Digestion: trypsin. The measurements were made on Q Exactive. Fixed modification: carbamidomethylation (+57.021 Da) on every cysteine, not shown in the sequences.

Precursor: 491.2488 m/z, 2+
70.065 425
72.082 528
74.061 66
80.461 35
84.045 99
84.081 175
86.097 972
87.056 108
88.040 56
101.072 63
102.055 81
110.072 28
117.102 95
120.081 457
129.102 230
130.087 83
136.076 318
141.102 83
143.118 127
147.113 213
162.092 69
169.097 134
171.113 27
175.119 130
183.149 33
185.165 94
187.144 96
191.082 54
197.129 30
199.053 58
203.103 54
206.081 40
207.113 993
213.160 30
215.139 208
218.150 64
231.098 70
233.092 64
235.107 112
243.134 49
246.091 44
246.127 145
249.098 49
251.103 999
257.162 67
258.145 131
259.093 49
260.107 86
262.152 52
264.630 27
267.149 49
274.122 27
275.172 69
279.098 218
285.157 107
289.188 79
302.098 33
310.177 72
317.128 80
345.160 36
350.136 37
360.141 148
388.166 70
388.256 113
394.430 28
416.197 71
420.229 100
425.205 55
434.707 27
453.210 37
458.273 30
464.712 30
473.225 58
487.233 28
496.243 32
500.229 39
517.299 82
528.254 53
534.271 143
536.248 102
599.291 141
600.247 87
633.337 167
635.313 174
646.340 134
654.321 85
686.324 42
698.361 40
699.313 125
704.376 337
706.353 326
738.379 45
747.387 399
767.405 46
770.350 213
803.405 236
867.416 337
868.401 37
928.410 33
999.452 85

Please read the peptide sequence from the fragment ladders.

The neutral mass calculated from the precursor m/z 491.2488 and charge 2+ is 980.483 Da.

Beginning at water plus a proton (19.018), read the y ions from the C-terminus:
y1 147.113: +128.095 = K
y2 275.172: +128.059 = Q
y3 388.256: +113.084 = L/I
y4 517.299: +129.043 = E
y5 646.340: +129.041 = E
y6 747.387: +101.047 = T
From the last y ion to the intact peptide (MH+): 234.10 = possibly A + Y, or F + S, or H + P (order not shown)

Partial sequence: [234.10 Da]TEELQK. L is written for L/I.

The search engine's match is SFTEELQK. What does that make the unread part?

Gap 234.10 -> SF (234.100)
The peptide's calculated mass is 980.481 Da.

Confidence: 99%
Peaks accounted for: T immonium (74.061) | E-H2O immonium (84.045) | K-NH3 immonium (84.081) | L/I immonium (86.097) | Q immonium (101.072) | E immonium (102.055) | F immonium (120.081) | y(1)-H2O (129.102) | y(1)-NH3 (130.087) | y(1) (147.113) | a(2) (207.113) | b(2) (235.107) | y(2)-H2O (257.162) | y(2)-NH3 (258.145) | y(2) (275.172) | int. TEE (360.141) | y(3) (388.256) | int. TEEL (473.225) | y(4) (517.299) | y(5) (646.340) | y(6) (747.387)
Probable second peptide in the scan: DYAVNMAAK (2+, m/z 491.74): y(2) (218.150) | b(2) (279.098) | y(3) (289.188) | b(3) (350.136) | y(4) (420.229) | y(5) (534.271) | y(6) (633.337) | y(7) (704.376)